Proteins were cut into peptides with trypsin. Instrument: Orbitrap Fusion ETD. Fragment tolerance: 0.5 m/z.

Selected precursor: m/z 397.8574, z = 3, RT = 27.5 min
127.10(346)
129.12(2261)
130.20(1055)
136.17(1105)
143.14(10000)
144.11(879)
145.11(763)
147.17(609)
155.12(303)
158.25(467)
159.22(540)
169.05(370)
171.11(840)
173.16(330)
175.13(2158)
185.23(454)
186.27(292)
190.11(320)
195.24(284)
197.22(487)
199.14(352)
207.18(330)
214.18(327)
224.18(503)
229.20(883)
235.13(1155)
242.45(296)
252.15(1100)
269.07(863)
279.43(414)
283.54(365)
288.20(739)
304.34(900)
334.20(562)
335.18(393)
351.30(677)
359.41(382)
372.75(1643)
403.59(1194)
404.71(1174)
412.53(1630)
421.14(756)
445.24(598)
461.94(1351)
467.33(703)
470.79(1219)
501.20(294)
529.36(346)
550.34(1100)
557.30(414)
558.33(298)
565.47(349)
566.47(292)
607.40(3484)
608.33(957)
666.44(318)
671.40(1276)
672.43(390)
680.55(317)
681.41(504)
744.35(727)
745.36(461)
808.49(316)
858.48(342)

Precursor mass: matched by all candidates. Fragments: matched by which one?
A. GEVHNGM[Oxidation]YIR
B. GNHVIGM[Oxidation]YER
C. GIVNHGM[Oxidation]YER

GIVNHGM[Oxidation]YER (C). In terms of matched b and y ions, the counts are 4 for A, 5 for B and 8 for C.

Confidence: almost certain
Ion assignments: 136.17 Imm-Y, 143.14 a2, 171.11 b2, 175.13 y1, 252.15 b3-18 or b5-18(2+), 304.34 y2, 461.94 y7(2+), 467.33 y3, 671.40 y5, 672.43 y5+i, 808.49 y6